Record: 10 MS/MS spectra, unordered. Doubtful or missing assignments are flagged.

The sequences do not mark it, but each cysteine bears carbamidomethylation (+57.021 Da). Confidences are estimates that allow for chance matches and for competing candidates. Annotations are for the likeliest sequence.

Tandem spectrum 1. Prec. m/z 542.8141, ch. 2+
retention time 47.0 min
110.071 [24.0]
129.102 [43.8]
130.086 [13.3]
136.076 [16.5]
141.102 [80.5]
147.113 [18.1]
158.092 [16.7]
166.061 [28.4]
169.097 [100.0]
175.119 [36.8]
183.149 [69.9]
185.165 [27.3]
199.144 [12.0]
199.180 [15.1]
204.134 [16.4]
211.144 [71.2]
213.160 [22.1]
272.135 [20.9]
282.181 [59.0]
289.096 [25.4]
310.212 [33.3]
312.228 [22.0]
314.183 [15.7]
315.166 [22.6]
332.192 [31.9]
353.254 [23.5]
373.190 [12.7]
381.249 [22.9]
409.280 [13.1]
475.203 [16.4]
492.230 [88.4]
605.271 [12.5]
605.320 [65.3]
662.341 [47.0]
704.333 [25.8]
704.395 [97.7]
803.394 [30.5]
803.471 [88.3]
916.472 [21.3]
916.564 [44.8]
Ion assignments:
147.113 y1 +K
204.134 y2 +G
332.192 y3 +Q
169.097 b2 +AP
282.181 b3 +L
381.249 b4 +V
129.102 y1-18
130.086 y1-17
314.183 y3-18
315.166 y3-17
141.102 a2
353.254 a4
310.212 PLV internal
312.228 LVV internal
373.190 VIC internal
409.280 PLVV internal
Possible sequences:
- APLVVICQGK | 99%
Mods: only the fixed ones; Matched intensity: 36%

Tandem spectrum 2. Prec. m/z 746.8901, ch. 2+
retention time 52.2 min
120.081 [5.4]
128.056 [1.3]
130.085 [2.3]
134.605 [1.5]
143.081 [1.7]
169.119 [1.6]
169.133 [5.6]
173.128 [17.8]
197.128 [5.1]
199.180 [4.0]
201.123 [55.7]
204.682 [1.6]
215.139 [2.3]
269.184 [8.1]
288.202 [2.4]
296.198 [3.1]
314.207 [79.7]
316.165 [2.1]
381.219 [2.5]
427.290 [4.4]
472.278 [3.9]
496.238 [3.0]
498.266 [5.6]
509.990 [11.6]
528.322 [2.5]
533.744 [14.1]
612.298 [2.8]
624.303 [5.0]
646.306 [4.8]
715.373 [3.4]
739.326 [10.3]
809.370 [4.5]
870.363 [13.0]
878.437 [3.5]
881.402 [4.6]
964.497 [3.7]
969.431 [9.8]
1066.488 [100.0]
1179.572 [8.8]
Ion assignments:
381.219 y3 +YAK
496.238 y4 +D
624.303 y5 +Q
739.326 y6 +D
870.363 y7 +M
969.431 y8 +V
1066.488 y9 +P
533.744 y9^2+
1179.572 y10 +L
201.123 b2 +SL
314.207 b3 +L
427.290 b4 +L
130.085 y1-17
296.198 b3-18
173.128 a2
169.133 PV-28 internal
197.128 PV internal
Possible sequences:
- SLLLPVMDQDYAK | 99%
Mods: none; Matched intensity: 80%

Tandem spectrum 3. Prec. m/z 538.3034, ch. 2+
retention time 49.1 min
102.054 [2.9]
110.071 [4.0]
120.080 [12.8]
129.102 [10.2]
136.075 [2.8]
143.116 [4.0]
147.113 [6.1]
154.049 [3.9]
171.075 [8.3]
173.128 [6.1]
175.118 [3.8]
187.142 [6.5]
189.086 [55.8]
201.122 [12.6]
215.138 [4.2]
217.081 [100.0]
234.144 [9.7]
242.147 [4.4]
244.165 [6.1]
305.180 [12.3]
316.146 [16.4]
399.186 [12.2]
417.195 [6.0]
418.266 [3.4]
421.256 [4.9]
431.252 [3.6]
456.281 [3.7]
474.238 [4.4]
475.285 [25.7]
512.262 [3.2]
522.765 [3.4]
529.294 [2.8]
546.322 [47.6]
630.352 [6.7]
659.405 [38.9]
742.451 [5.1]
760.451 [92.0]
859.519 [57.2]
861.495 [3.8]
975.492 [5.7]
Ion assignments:
147.113 y1 +K
234.144 y2 +S
305.180 y3 +A
418.266 y4 +L
475.285 y5 +G
546.322 y6 +A
659.405 y7 +L
760.451 y8 +T
859.519 y9 +V
217.081 b2 +SE
316.146 b3 +V
417.195 b4 +T
129.102 y1-18
421.256 y9-18^2+
399.186 b4-18
189.086 a2
529.294 prec-18^2+
173.128 VT-28 internal
187.142 TL-28 internal
201.122 VT internal
215.138 TL internal
242.147 LAG internal
102.054 imm. E
Possible sequences:
- SEVTLAGLASK | 99%
Mods: none; Matched intensity: 86%

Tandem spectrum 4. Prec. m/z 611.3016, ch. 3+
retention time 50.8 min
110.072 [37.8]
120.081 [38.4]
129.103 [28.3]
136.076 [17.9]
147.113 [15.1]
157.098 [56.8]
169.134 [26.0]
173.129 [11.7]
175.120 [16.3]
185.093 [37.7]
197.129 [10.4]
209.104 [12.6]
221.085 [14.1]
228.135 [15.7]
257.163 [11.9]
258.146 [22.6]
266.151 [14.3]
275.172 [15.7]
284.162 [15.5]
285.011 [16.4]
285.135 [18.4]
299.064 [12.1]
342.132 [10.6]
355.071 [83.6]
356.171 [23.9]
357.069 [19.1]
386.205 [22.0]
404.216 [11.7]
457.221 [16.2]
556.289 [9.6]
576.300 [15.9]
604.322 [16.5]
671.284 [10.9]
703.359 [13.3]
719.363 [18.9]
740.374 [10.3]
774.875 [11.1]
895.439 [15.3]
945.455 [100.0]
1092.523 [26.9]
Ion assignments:
147.113 y1 +K
275.172 y2 +Q
404.216 y3 +E
719.363 y6 +DTV
945.455 y8 +PE
1092.523 y9 +F
774.875 y13^2+
185.093 b2 +SP
284.162 b3 +V
740.374 b7
129.103 y1-18
257.163 y2-18
258.146 y2-17
386.205 y3-18
266.151 b3-18
157.098 a2
169.134 PV-28 internal
197.129 PV internal
209.104 AH internal
285.135 HF internal
342.132 PED internal
356.171 FAH internal
457.221 TFAH internal
110.072 imm. H
120.081 imm. F
Possible sequences:
- SPVTFAHFPEDTVEQK | 99%
Mods: none; Matched intensity: 68%

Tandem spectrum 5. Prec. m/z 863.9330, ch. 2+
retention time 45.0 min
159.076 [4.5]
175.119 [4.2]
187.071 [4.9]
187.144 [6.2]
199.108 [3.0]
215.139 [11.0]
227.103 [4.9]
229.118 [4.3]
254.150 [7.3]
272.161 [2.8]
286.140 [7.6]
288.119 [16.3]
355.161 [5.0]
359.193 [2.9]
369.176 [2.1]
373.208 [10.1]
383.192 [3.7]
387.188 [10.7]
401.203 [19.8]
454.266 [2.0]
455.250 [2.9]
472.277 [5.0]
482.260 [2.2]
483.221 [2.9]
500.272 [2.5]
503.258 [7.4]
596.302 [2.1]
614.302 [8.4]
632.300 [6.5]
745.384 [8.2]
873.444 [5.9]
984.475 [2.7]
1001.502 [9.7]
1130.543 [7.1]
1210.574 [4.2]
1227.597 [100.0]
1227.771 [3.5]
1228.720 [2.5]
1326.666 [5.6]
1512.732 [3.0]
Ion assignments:
175.119 y1 +R
503.258 y4 +EAQ
632.300 y5 +E
745.384 y6 +L
873.444 y7 +Q
1001.502 y8 +Q
1130.543 y9 +E
1227.597 y10 +P
614.302 y10^2+
1326.666 y11 +V
1512.732 y13 +GE
215.139 b2 +LT
272.161 b3 +G
401.203 b4 +E
500.272 b5 +V
984.475 y8-17
1210.574 y10-17
254.150 b3-18
383.192 b4-18
482.260 b5-18
187.144 a2
373.208 a4
472.277 a5
159.076 TG internal
187.071 GE internal
199.108 PE-28 internal
227.103 PE internal
229.118 EV internal
286.140 GEV internal
288.119 TGE internal
355.161 PEQ internal
387.188 TGEV internal
483.221 PEQQ internal
596.302 PEQQL internal
Possible sequences:
- LTGEVPEQQLEEAQR | 99%
Mods: none; Matched intensity: 95%

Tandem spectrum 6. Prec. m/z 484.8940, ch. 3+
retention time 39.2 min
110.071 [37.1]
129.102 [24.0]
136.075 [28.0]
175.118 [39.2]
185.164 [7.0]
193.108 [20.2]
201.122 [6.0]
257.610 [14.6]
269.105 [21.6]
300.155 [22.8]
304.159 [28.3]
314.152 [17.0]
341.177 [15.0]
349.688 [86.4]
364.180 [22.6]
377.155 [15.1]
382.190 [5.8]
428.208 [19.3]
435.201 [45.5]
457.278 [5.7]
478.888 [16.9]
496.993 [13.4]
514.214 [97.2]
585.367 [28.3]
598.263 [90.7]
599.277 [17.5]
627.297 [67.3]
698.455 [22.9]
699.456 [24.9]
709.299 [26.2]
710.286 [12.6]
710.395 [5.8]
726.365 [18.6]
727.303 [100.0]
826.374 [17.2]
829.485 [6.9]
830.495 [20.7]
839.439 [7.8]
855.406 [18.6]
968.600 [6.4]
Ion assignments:
175.118 y1 +R
304.159 y2 +E
435.201 y3 +M
598.263 y4 +Y
727.303 y5 +E
826.374 y6 +V
377.155 b3 +[Gln->pyro-Glu]-QQH
514.214 b4 +H
257.610 b4^2+
627.297 b5 +L
314.152 b5^2+
726.365 b6 +V
855.406 b7 +E
428.208 b7^2+
709.299 y5-18
710.286 y5-17
478.888 prec-18^3+
110.071 imm. H
136.075 imm. Y
Possible sequences:
- [Gln->pyro-Glu]-QQHHLVEYMER | 99%
Mods: cyclisation to pyroglutamate on the N-terminus; Matched intensity: 64%

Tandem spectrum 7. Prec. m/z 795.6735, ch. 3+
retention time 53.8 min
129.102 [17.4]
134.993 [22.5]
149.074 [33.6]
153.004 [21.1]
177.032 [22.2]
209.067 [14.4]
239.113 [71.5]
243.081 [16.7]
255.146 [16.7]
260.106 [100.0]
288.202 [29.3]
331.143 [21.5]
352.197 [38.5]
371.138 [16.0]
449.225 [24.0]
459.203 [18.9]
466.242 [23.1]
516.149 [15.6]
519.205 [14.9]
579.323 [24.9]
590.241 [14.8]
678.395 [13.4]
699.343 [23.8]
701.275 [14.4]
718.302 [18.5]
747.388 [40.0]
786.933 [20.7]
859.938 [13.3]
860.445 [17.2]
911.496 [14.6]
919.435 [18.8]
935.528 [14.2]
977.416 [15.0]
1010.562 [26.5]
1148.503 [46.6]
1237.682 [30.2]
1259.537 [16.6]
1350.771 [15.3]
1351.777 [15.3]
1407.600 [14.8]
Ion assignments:
255.146 y2 +HV
449.225 y4 +GH
747.388 y8
919.435 y10 +GD
1148.503 y13 +GGD
1407.600 y15 +MQ
260.106 b2 +MQ
331.143 b3 +A
459.203 b4 +Q
590.241 b5 +M
718.302 b6 +Q
1259.537 y14-17
243.081 b2-17
701.275 b6-17
519.205 QMQM internal
Possible sequences:
- MQAQMQMQMQGGDGDGGALGHHV isolated at M+1 | 90%
Mods: none; Matched intensity: 41%

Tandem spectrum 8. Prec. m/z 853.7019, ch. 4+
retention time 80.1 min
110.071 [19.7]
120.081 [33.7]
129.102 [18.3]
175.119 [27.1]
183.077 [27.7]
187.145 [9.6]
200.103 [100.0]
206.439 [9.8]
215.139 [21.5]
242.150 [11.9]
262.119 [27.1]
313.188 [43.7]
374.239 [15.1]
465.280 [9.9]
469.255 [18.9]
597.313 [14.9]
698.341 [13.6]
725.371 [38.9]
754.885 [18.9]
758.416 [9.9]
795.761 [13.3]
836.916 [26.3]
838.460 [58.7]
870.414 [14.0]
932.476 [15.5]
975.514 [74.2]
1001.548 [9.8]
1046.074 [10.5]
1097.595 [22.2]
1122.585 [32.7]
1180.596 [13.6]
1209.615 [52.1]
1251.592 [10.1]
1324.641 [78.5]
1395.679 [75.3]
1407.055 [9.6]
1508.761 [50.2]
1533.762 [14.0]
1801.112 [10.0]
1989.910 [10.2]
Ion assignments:
175.119 y1 +R
469.255 y3 +FF
597.313 y4 +Q
725.371 y5 +Q
838.460 y6 +L
975.514 y7 +H
1122.585 y8 +F
1209.615 y9 +S
1324.641 y10 +D
1395.679 y11 +A
698.341 y11^2+
1508.761 y12 +L
754.885 y12^2+
932.476 y15^2+ +RAQ
200.103 AQ internal
242.150 QL internal
313.188 AQL internal
110.071 imm. H
120.081 imm. F
Possible sequences:
- RRN[Deamidated]ALHERAMRRRAQLADSFHLQQFFR | 55%
- RRNALHERAMRRRAQ[Deamidated]LADSFHLQQFFR | 35%
Localization is not certain.

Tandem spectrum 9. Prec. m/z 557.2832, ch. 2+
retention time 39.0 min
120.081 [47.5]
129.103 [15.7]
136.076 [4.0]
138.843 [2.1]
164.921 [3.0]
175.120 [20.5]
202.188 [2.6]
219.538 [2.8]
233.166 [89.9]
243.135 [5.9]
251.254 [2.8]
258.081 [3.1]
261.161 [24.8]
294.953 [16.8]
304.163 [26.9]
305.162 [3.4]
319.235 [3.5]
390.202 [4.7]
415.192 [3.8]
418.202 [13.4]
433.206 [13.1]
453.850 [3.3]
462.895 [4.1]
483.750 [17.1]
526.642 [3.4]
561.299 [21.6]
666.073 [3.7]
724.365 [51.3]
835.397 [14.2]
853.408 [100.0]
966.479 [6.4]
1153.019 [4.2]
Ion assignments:
175.120 y1 +R
304.163 y2 +E
433.206 y3 +E
561.299 y4 +K
724.365 y5 +Y
853.408 y6 +E
483.750 y7^2+ +I
261.161 b2 +FI
390.202 b3 +E
415.192 y3-18
835.397 y6-18
418.202 y6-18^2+
233.166 a2
243.135 IE internal
120.081 imm. F
136.076 imm. Y
Possible sequences:
- FIEYKEER | 99%
Mods: none; Matched intensity: 85%

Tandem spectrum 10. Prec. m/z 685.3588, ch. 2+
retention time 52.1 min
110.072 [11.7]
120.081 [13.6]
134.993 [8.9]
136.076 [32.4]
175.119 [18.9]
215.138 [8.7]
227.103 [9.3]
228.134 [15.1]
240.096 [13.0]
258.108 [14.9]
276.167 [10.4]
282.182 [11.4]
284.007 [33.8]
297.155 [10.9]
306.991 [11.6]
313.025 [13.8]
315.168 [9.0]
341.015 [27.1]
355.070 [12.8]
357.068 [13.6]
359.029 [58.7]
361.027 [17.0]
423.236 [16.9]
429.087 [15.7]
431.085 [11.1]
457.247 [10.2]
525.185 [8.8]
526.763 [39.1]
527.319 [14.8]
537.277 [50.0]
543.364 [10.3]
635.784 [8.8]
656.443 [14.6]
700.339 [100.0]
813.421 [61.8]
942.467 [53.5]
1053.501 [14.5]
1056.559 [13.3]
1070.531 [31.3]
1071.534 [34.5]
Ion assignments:
175.119 y1 +R
276.167 y2 +T
423.236 y3 +F
537.277 y4 +N
700.339 y5 +Y
813.421 y6 +I
942.467 y7 +E
1070.531 y8 +Q
1053.501 y8-17
526.763 y8-18^2+
282.182 b3-18
228.134 VQ internal
240.096 QE-18 internal
258.108 QE internal
297.155 SVQ-18 internal
315.168 SVQ internal
120.081 imm. F
136.076 imm. Y
1071.534 y8 13C
Possible sequences:
- LSVQEIYNFTR | 99%
Mods: none; Matched intensity: 62%

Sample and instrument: Biological source: Homo sapiens. Fragmentation mode: HCD.